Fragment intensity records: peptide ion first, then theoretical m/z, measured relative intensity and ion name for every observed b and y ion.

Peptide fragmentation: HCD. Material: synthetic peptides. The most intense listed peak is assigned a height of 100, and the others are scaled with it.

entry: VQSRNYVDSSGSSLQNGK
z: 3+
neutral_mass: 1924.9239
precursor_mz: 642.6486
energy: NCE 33
data:
  147.113: 6  # y1
  204.134: 19  # y2
  228.134: 35  # b2
  318.177: 53  # y3
  323.680: 2  # y6^2
  367.196: 2  # y7^2
  374.690: 31  # b6^2
  424.225: 4  # b7^2
  446.236: 35  # y4
  471.267: 7  # b4
  481.738: 21  # b8^2
  525.254: 7  # b9^2
  559.320: 35  # y5
  585.310: 23  # b5
  646.352: 49  # y6
  733.384: 47  # y7
  748.374: 100  # b6
  790.405: 97  # y8
  847.442: 43  # b7
  849.906: 36  # y16^2
  877.437: 49  # y9
  913.935: 6  # y17^2
  962.469: 61  # b8
  964.469: 43  # y10
  1049.501: 18  # b9
  1079.496: 55  # y11
  1136.533: 6  # b10
  1193.555: 8  # b11

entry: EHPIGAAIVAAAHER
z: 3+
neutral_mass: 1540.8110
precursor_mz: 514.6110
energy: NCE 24
data:
  175.119: 2  # y1
  256.632: 1  # y4^2
  267.109: 50  # b2
  292.151: 4  # y5^2
  304.162: 2  # y2
  327.670: 8  # y6^2
  377.204: 8  # y7^2
  395.216: 4  # b8^2
  433.746: 1  # y8^2
  441.220: 5  # y3
  444.751: 7  # b9^2
  480.269: 5  # b10^2
  512.258: 10  # y4
  515.788: 1  # b11^2
  533.294: 7  # y11^2
  583.295: 13  # y5
  589.836: 3  # y12^2
  638.362: 100  # y13^2
  654.332: 19  # y6
  676.341: 9  # b7
  753.400: 8  # y7
  789.425: 9  # b8
  866.484: 2  # y8
  888.494: 2  # b9
  937.521: 1  # y9
  1065.580: 2  # y11

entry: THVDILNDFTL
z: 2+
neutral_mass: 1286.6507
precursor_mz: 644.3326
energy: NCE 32
data:
  132.102: 18  # y1
  233.150: 65  # y2
  239.114: 43  # b2
  338.182: 24  # b3
  340.192: 5  # b6^2
  380.218: 1  # y3
  397.214: 4  # b7^2
  453.209: 27  # b4
  454.727: 14  # b8^2
  528.261: 5  # b9^2
  566.293: 64  # b5
  578.785: 10  # b10^2
  679.377: 43  # b6
  793.420: 16  # b7
  908.447: 100  # b8
  1055.516: 28  # b9
  1156.563: 4  # b10

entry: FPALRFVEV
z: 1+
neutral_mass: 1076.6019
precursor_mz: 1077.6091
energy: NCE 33
data:
  245.128: 29  # b2
  316.166: 56  # b3
  429.250: 22  # b4
  585.351: 95  # b5
  649.367: 27  # y5
  732.419: 31  # b6
  762.451: 15  # y6
  831.488: 24  # b7
  833.488: 12  # y7
  930.541: 22  # y8
  960.530: 100  # b8

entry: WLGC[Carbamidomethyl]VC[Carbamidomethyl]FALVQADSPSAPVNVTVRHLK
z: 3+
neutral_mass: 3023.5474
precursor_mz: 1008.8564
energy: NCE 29
data:
  147.113: 11  # y1
  300.171: 62  # b2
  357.192: 26  # b3
  397.256: 13  # y3
  517.223: 15  # b4
  553.357: 16  # y4
  581.856: 34  # y10^2
  616.291: 15  # b5
  617.375: 15  # y11^2
  652.425: 10  # y5
  709.417: 46  # y13^2
  752.933: 62  # y14^2
  753.473: 59  # y6
  776.322: 8  # b6
  810.447: 13  # y15^2
  845.965: 36  # y16^2
  909.995: 43  # y17^2
  959.529: 52  # y18^2
  966.584: 23  # y8
  994.427: 25  # b8
  1016.071: 44  # y19^2
  1051.589: 52  # y20^2
  1107.511: 20  # b9
  1125.124: 46  # y21^2
  1162.705: 100  # y10
  1205.139: 90  # y22^2
  1233.743: 10  # y11
  1254.673: 44  # y23^2
  1320.775: 11  # y12
  1334.638: 26  # b11
  1363.199: 98  # y25^2
  1417.827: 48  # y13
  1419.741: 30  # y26^2
  1504.859: 49  # y14
  1619.886: 15  # y15
  1690.923: 23  # y16
  1818.982: 11  # y17

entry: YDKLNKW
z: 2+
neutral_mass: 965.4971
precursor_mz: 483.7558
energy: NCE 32
data:
  205.097: 100  # y1
  279.098: 23  # b2
  333.192: 42  # y2
  344.711: 35  # y5^2
  402.224: 62  # y6^2
  447.235: 54  # y3
  520.277: 65  # b4
  560.319: 54  # y4
  634.320: 46  # b5
  688.414: 69  # y5
  762.414: 35  # b6
  803.441: 73  # y6